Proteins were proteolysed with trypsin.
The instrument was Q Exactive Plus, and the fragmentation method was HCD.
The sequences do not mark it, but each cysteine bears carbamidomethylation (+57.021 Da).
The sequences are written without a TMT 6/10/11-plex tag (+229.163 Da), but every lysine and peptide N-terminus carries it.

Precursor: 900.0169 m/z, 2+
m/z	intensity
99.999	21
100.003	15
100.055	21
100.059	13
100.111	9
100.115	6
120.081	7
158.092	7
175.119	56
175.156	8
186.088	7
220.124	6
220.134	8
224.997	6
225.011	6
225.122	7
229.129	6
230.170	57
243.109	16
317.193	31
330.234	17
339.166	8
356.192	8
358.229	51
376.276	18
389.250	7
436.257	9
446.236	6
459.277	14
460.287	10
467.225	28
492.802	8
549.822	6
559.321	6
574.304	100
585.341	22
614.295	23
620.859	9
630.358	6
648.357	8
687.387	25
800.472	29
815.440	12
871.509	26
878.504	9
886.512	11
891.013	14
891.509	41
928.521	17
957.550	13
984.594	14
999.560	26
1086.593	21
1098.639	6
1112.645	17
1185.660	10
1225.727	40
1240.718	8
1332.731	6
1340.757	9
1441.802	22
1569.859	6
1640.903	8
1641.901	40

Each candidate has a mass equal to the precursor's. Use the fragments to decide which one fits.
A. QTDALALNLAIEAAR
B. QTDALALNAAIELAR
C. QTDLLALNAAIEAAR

C, namely QTDLLALNAAIEAAR. Matches among the b and y ions: 12 for A, 7 for B and 21 for C.

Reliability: 99%
What each peak is: 175.12 = y1, 317.19 = y3, 446.24 = y4, 559.32 = y5, 630.36 = y6, 815.44 = y8, 928.52 = y9, 999.56 = y10, 1112.65 = y11, 1225.73 = y12, 1340.76 = y13, 1441.80 = y14, 358.23 = b1, 459.28 = b2, 574.30 = b3, 687.39 = b4, 800.47 = b5, 871.51 = b6, 984.59 = b7, 1098.64 = b8, 1240.72 = b10, 158.09 = y1-NH3, 229.13 = y2-NH3, 330.23 = a1, 891.01 = precursor-H2O++, 891.51 = precursor-NH3++, 186.09 = NA internal, 230.17 = whole tag